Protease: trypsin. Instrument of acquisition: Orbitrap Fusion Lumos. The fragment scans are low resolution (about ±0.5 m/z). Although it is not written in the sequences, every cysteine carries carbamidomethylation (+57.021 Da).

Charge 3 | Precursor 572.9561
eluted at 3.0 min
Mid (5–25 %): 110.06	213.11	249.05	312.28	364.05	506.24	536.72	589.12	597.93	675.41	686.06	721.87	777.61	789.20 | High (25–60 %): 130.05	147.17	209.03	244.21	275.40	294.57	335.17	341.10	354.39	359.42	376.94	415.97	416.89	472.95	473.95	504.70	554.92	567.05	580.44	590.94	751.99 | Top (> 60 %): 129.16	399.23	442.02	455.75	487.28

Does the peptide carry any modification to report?
None to report.

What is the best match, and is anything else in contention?
QKHEYELNSTPDKK
Certainty: 0.99

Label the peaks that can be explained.
147.17 y(1) +K
275.40 y(2) +K
487.28 y(4) +PD
244.21 y(4)²⁺
675.41 y(6) +ST
597.93 y(10)²⁺
399.23 y(10)³⁺
442.02 y(11)³⁺ +E
506.24 b(4)-NH3
129.16 y(1)-H2O or b(2)²⁺
721.87 b(12)²⁺ or y(12)-H2O²⁺
567.05 prec-H2O³⁺
110.06 Imm-H

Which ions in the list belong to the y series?
y1, y2, y4, y6, y10 and y11.

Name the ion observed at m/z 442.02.
m/z 442.02 corresponds to y(11)³⁺, i.e. the last 11 residues (EYELNSTPDKK), charge 3+.

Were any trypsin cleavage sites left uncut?
2 missed, following K2 and K13.